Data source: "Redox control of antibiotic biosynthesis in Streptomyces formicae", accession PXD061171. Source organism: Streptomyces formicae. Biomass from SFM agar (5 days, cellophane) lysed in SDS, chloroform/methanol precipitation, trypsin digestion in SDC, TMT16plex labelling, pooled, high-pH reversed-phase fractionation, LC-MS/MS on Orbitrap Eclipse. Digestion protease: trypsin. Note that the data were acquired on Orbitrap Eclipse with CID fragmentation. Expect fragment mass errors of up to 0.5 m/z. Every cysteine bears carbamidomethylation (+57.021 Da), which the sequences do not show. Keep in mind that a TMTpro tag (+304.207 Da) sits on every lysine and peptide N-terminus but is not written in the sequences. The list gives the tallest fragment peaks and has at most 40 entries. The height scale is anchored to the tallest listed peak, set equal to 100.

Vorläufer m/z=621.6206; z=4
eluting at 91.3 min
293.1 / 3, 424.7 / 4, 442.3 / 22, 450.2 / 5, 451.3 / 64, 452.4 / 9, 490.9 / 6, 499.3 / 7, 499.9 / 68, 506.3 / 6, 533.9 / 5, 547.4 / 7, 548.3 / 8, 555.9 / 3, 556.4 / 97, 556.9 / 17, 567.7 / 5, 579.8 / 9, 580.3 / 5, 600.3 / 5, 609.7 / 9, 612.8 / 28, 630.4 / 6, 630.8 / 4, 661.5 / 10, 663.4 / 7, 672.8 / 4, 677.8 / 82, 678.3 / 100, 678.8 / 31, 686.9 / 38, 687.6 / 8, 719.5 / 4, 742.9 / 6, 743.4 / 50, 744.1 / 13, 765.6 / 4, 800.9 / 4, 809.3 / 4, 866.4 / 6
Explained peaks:
  451.3 y1
  442.3 y2(2+)
  499.9 y3(2+)
  556.4 y4(2+)
  612.8 y5(2+)
  663.4 y6(2+)
  765.6 b4
  866.4 b5
  579.8 b7(2+)
  630.4 b8(2+)
  686.9 b9(2+)
  743.4 b10(2+)
  677.8 b9-18(2+)
  452.4 y1+i
First choice: DVVFTYETILDKK [near certain, 99%]
Modifications: only the fixed ones; Calculated monoisotopic mass: 2482.4505 Da; Error: +1.1 ppm; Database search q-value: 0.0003; Protein match: Nickel ABC transporter, periplasmic nickel-binding protein nikA2 (KY5_0784c, A0A291Q2H3); Organism: Streptomyces formicae; Precursor neutral mass: 2482.453 Da; Order not shown by the fragments: D1-F4, Y6-E7